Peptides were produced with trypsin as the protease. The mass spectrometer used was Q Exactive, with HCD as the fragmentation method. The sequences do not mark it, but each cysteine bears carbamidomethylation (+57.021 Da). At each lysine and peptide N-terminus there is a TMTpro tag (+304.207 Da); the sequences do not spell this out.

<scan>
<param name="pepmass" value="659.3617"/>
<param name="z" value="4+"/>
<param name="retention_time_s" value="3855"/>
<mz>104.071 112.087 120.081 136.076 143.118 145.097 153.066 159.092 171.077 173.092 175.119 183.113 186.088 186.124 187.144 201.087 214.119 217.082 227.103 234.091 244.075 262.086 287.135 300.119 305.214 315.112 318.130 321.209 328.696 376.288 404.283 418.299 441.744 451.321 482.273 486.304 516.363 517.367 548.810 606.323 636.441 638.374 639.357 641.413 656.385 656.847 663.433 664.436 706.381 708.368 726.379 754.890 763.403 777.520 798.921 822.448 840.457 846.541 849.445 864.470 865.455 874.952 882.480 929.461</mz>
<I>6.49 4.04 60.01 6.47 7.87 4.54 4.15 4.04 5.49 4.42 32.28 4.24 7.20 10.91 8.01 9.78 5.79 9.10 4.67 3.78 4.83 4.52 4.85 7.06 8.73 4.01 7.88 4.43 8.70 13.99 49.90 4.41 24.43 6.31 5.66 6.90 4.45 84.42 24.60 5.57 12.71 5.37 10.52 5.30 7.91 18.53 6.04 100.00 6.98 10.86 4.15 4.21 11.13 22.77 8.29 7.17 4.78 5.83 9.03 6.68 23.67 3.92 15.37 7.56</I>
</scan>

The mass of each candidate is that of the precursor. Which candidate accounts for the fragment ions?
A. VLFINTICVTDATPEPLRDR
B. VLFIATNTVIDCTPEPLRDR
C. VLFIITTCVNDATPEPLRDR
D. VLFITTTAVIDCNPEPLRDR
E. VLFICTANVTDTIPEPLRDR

E

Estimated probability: 0.99
Fragment matches:
* 664.436 = b3
* 517.367 = b2
* 120.081 = immonium F
* 404.283 = b1
* 175.119 = y1
* 548.810 = y9^2+
* 441.744 = y7^2+
* 865.455 = y7-NH3
* 777.520 = b4
* 656.847 = y11^2+
* 882.480 = y7
* 376.288 = a1
* 636.441 = a3
* 763.403 = y13^2+
* 186.124 = internal NV-CO
* 708.368 = internal PEPLRD
* 639.357 = y5-NH3
* 217.082 = internal TD
* 849.445 = y15^2+
* 305.214 = tag ion
* 328.696 = y5^2+
* 798.921 = y14^2+
* 656.385 = y5
* 318.130 = internal TDT
* 929.461 = y16^2+
* 186.088 = internal AN
* 300.119 = internal TDT-H2O
* 706.381 = y12^2+
* 864.470 = y7-H2O
* 214.119 = internal NV
* 482.273 = internal PLRD
* 606.323 = y10^2+
* 638.374 = y5-H2O
* 287.135 = internal TAN
* 244.075 = internal CT-H2O
* 227.103 = internal PE
* 145.097 = internal TA-CO
* 262.086 = internal CT
* 173.092 = internal TA
* 754.890 = y13-NH3^2+
* 112.087 = immonium R-NH3
* 234.091 = internal CT-CO